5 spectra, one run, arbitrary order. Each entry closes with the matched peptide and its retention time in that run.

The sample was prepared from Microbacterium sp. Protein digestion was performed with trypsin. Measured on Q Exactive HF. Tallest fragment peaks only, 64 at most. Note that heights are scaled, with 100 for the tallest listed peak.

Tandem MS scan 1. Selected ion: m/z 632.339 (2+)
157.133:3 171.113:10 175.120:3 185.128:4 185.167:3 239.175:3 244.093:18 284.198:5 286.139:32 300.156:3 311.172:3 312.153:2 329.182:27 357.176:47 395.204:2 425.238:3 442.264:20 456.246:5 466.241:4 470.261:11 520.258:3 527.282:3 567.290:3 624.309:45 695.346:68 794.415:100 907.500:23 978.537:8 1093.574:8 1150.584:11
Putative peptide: IGDAIVAGTAYGR
Confidence in the match: 0.99
Runners-up: none found
Peaks accounted for: 794.42 -> y(8), 695.35 -> y(7), 357.18 -> b(4), 624.31 -> y(6), 286.14 -> b(3), 329.18 -> a(4), 907.50 -> y(9), 442.26 -> a(5), 244.09 -> internal GDA, 470.26 -> b(5), 1150.58 -> y(12), 171.11 -> b(2), 1093.57 -> y(11), 978.54 -> y(10), 284.20 -> internal AIV, 466.24 -> y(4), 185.13 -> internal AI, 300.16 -> internal DAI, 567.29 -> y(5), 175.12 -> y(1), 157.13 -> internal AI-CO, 395.20 -> y(3)
Retention time: 56.9 min

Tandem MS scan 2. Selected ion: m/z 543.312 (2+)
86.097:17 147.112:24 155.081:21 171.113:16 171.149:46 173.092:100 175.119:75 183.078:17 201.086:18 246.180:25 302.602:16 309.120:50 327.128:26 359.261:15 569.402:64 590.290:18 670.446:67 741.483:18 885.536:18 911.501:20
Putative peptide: EASGATPLLVK
Confidence in the match: 0.99
Runners-up: none found
Peaks accounted for: 173.09 -> a(2), 670.45 -> y(6), 569.40 -> y(5), 327.13 -> b(4)-H2O, 246.18 -> y(2), 147.11 -> y(1), 741.48 -> y(7), 885.54 -> y(9), 201.09 -> b(2), 86.10 -> imm. L/I, 183.08 -> b(2)-H2O, 359.26 -> y(3)
Retention time: 46.8 min

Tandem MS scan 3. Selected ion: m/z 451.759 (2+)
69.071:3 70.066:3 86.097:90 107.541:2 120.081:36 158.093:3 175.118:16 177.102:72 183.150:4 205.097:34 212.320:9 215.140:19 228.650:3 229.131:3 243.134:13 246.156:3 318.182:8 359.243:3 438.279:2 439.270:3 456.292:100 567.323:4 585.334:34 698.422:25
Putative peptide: GFIEPIAR
Confidence in the match: 0.99
Runners-up: none found
Peaks accounted for: 456.29 -> y(4), 86.10 -> imm. L/I, 177.10 -> a(2), 120.08 -> imm. F, 205.10 -> b(2), 585.33 -> y(5), 698.42 -> y(6), 215.14 -> internal IE-CO, 175.12 -> y(1), 243.13 -> internal IE, 318.18 -> b(3), 567.32 -> y(5)-H2O, 228.65 -> y(4)²⁺, 70.07 -> imm. P, 359.24 -> y(3), 439.27 -> y(4)-NH3, 246.16 -> y(2), 229.13 -> y(2)-NH3, 158.09 -> y(1)-NH3
Retention time: 57.8 min

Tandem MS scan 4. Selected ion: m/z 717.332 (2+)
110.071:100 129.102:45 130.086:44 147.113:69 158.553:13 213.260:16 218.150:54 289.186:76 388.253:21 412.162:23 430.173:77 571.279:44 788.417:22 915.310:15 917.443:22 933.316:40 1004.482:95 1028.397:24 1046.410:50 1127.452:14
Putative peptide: EYHSEGDDIVAAK
Confidence in the match: 0.99
Runners-up: none found
Peaks accounted for: 110.07 -> imm. H, 1004.48 -> y(10), 430.17 -> b(3), 289.19 -> y(3), 147.11 -> y(1), 218.15 -> y(2), 1046.41 -> b(9), 129.10 -> y(1)-H2O, 130.09 -> y(1)-NH3, 571.28 -> y(11)²⁺, 933.32 -> b(8), 1028.40 -> b(9)-H2O, 412.16 -> b(3)-H2O, 917.44 -> y(9), 788.42 -> y(8), 388.25 -> y(4), 915.31 -> b(8)-H2O, 1127.45 -> b(10)-H2O
Retention time: 28.4 min

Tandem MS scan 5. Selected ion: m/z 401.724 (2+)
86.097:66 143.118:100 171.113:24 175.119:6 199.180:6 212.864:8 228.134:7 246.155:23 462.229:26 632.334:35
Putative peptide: GLGISEAR
Confidence in the match: 0.99
Runners-up: none found
Peaks accounted for: 143.12 -> a(2), 86.10 -> imm. L/I, 632.33 -> y(6), 462.23 -> y(4), 171.11 -> b(2), 246.16 -> y(2), 228.13 -> b(3), 175.12 -> y(1)
Retention time: 32.4 min